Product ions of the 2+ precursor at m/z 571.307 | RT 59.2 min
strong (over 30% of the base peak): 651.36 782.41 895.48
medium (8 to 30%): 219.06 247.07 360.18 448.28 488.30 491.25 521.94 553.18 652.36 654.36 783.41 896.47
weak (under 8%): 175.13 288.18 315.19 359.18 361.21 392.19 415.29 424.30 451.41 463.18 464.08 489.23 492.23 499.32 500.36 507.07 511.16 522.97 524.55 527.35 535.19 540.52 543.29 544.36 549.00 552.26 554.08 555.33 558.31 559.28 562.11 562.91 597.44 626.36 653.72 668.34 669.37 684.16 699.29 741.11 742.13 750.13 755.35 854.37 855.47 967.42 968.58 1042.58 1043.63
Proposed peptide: VFLMYEALR, probability 0.99
Elemental formula: C54H84N12O13S
Calculated monoisotopic mass: 1140.6002 Da
Share of listed intensity explained: 78%
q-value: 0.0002
Observed mass: 1140.599 Da
Residues the ladder does not order: none
Ions assigned: y1 at 175.13; y2 at 288.18; y3 at 359.18; y4 at 488.30; y5 at 651.36; y6 at 782.41; y7 at 895.48; y7 2+ at 448.28; y8 at 1042.58; y8 2+ at 521.94; b2 at 247.07; b3 at 360.18; b4 at 491.25; b5 at 654.36; b7 at 854.37; b8 at 967.42; a2 at 219.06; a5 at 626.36; a6 at 755.35; b3 M+1 at 361.21; y4 M+1 at 489.23; b4 M+1 at 492.23; y5 M+1 at 652.36; b7 M+1 at 855.47; y7 M+1 at 896.47; b8 M+1 at 968.58; y8 M+1 at 1043.63

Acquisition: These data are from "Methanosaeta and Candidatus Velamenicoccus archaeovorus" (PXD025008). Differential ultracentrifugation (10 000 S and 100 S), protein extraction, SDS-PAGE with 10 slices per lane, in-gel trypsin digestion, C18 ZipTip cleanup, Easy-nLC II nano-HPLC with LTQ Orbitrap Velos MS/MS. Conditions of this sample: run type: fraction series; organism: Methanosaeta and Candidatus Velamenicoccus archaeovorus (enrichment culture); material: cells; medium: methanogenic medium with limonene as carbon source; extract: 10 000 S pellet (10kS cells); fraction: gel slice 01. Protease: trypsin. Peptides were fragmented with CID and the spectra were recorded on LTQ Orbitrap Velos. Expect fragment mass errors of up to 0.5 m/z.